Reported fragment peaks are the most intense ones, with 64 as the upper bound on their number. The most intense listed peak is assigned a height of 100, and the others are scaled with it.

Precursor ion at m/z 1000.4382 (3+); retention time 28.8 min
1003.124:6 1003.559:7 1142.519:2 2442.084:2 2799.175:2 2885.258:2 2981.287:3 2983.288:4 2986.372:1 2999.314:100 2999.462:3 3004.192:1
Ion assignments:
2442.084 → y22
2799.175 → y25 +ENN
2999.314 → p
Top candidate: LSENNC[+57.0215]SLDDW[+31.9898]EIGAGHLSSSAFNSEK
Estimated confidence: very low, 25%

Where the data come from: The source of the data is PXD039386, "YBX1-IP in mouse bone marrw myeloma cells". The origin of the sample is Mus musculus. Conditions of this sample: material: bone marrow myeloma cells; treatment: immunoprecipitation with anti-YBX1 antibody; extract: YBX1 immunoprecipitate, in-gel trypsin digest. Enzyme used for proteolysis: trypsin. Which instrument and fragmentation? Q Exactive HF and CID.